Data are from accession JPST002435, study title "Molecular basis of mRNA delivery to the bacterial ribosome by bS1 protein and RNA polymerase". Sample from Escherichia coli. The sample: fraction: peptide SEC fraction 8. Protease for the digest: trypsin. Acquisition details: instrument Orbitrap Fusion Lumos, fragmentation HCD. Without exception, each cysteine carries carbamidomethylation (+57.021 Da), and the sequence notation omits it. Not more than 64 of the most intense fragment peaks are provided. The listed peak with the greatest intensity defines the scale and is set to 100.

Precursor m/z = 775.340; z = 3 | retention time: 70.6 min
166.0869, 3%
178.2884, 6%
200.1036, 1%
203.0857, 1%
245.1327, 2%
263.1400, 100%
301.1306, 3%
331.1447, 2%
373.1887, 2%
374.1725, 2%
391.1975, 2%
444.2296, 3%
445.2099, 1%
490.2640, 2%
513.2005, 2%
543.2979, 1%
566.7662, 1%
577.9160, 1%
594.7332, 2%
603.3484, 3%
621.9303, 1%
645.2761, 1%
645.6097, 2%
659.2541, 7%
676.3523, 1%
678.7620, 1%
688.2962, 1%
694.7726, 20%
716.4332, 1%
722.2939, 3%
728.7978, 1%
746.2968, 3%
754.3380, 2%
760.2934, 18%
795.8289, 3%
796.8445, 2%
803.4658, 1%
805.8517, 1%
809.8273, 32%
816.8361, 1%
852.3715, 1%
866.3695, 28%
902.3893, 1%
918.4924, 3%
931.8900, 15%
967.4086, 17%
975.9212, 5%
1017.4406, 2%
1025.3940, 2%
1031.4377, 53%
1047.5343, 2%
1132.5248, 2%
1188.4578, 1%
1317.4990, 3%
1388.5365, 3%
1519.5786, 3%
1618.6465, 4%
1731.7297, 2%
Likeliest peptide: YHPHGDSACYEAMVLMAQPF
Match confidence: 99%
Modifications: only the fixed ones | Intensity explained: 86% | Backbone bonds with an ion: 12 of 19 | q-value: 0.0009 | Source protein: DNA topoisomerase 4 subunit A (parC, P0AFI3) | Location: 74-93 | Species: Escherichia coli | Measured neutral mass: 2322.998 Da | Termini: one end was not made by the enzyme
Assignments:
166.0869, 3% <y1>
178.2884, 6% <none>
200.1036, 1% <internal-AQ>
203.0857, 1% <internal-AM>
245.1327, 2% <internal-LM>
263.1400, 100% <y2>
301.1306, 3% <b2>
331.1447, 2% <internal-MAQ>
373.1887, 2% <y3-H2O>
374.1725, 2% <y3-NH3>
391.1975, 2% <y3>
444.2296, 3% <internal-LMAQ>
445.2099, 1% <y4-NH3>
490.2640, 2% <none>
513.2005, 2% <b9^2+>
543.2979, 1% <none>
566.7662, 1% <none>
577.9160, 1% <none>
594.7332, 2% <b10^2+>
603.3484, 3% <none>
621.9303, 1% <none>
645.2761, 1% <none>
645.6097, 2% <none>
659.2541, 7% <b11^2+>
676.3523, 1% <none>
678.7620, 1% <none>
688.2962, 1% <none>
694.7726, 20% <b12^2+>
716.4332, 1% <none>
722.2939, 3% <none>
728.7978, 1% <none>
746.2968, 3% <none>
754.3380, 2% <none>
760.2934, 18% <b13^2+>
795.8289, 3% <none>
796.8445, 2% <none>
803.4658, 1% <none>
805.8517, 1% <none>
809.8273, 32% <b14^2+>
816.8361, 1% <none>
852.3715, 1% <none>
866.3695, 28% <b15^2+>
902.3893, 1% <none>
918.4924, 3% <none>
931.8900, 15% <b16^2+>
967.4086, 17% <b17^2+>
975.9212, 5% <none>
1017.4406, 2% <none>
1025.3940, 2% <b9>
1031.4377, 53% <b18^2+>
1047.5343, 2% <none>
1132.5248, 2% <none>
1188.4578, 1% <b10>
1317.4990, 3% <b11>
1388.5365, 3% <b12>
1519.5786, 3% <b13>
1618.6465, 4% <b14>
1731.7297, 2% <b15>